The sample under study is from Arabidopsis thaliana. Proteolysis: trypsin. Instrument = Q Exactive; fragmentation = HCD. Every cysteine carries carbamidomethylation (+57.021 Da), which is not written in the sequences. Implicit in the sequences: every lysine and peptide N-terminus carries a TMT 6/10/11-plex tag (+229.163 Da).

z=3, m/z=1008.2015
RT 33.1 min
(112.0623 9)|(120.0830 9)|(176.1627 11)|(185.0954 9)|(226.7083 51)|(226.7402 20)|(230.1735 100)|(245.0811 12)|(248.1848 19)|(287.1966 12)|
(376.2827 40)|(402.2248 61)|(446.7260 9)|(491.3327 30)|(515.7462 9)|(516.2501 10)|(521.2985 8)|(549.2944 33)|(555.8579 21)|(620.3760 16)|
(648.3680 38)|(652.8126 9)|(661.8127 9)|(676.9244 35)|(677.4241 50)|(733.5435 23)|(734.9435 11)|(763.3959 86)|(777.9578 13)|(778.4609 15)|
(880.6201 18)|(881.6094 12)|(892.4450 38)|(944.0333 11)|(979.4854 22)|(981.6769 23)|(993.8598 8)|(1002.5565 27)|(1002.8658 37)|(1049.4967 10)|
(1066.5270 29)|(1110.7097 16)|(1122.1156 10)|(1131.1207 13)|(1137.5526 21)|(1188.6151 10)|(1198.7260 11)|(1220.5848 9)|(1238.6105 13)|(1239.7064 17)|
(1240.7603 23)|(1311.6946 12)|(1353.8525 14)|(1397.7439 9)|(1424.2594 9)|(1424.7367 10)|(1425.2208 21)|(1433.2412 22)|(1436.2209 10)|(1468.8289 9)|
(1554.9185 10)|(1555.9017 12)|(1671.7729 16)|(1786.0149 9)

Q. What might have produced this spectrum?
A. GDFVDESSATTESDLEETFKK, probability 0.99

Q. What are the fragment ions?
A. y1 (376.2827), y2 (733.5435), y3 (880.6201), y4 (981.6769), y4^2+ (491.3327), y5 (1110.7097), y5^2+ (555.8579), y6^2+ (620.3760), y7^2+ (676.9244), y9 (1554.9185), y9^2+ (777.9578), b1 (287.1966), b2 (402.2248), b3 (549.2944), b4 (648.3680), b5 (763.3959), b6 (892.4450), b7 (979.4854), b8 (1066.5270), b9 (1137.5526), b10 (1238.6105), y16-NH3^2+ (1122.1156), b10-H2O (1220.5848), a3 (521.2985), DE internal (245.0811), immonium F (120.0830), tag ion (230.1735), y7^2+ isotope (677.4241), y9^2+ isotope (778.4609), y3 isotope (881.6094), y9 isotope (1555.9017)

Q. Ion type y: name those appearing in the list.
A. y1, y2, y3, y4, y5, y6, y7 and y9.

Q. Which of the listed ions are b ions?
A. b1, b2, b3, b4, b5, b6, b7, b8, b9 and b10.

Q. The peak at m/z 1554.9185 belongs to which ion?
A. m/z 1554.9185 is assigned as y9, that is, the last 9 residues (SDLEETFKK), charge 1+.